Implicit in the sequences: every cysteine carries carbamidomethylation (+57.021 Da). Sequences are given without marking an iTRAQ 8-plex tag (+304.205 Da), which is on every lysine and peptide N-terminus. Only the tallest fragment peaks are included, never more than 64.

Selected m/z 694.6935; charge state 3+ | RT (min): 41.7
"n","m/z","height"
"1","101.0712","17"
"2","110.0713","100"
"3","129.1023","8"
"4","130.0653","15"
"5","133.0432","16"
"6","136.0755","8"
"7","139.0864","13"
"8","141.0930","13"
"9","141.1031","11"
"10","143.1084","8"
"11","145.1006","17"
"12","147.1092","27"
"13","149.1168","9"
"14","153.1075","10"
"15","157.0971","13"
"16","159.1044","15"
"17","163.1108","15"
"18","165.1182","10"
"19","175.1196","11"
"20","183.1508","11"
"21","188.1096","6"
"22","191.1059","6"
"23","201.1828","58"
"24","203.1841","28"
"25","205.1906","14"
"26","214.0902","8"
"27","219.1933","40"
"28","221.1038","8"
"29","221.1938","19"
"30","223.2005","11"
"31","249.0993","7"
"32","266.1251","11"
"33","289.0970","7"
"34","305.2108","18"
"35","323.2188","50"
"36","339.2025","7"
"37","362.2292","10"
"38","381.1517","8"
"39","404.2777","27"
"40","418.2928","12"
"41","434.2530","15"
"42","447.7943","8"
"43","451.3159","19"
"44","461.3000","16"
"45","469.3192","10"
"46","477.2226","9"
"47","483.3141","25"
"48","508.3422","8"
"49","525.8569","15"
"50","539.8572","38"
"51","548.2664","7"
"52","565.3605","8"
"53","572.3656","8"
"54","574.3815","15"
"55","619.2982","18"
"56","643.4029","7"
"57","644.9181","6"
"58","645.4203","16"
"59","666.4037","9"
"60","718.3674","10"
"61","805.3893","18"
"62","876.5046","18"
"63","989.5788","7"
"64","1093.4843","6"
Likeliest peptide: GVLASSGLCQSVAAACAR
Estimated confidence: almost certain, 99%
Formula: C78[13C]7H148N27[15N]O28S2
Theoretical neutral mass: 2081.0664 Da
Bonds covered: 12 of 17
From protein: Microfibril associated protein 2 (MFAP2, A0A452F4U8)
Protein positions: 163-180
Species: Capra hircus
Measured neutral mass: 2081.059 Da
Cleavage: one end was not made by the enzyme
Peak identities:
| m/z | ion |
|---|---|
| 101.0712 | immonium Q |
| 133.0432 | immonium C(cam) |
| 175.1196 | y1 |
| 266.1251 | y5-NH3 2+ |
| 305.2108 | cleaved tag |
| 362.2292 | b1 |
| 461.3000 | b2 |
| 477.2226 | y4 |
| 548.2664 | y5 |
| 574.3815 | b3 |
| 619.2982 | y6 |
| 645.4203 | b4 |
| 718.3674 | y7 |
| 805.3893 | y8 |
| 876.5046 | b7 |
| 989.5788 | b8 |
| 1093.4843 | y10 |

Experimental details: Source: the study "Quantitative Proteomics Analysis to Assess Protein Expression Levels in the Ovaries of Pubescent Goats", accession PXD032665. Sample organism: Capra hircus. Recorded for this sample: strain: Anhui white goat; material: ovary; itraq mix: prepubertal and pubertal ovaries. The enzyme used for digestion was trypsin. Instrument of acquisition: Q Exactive HF.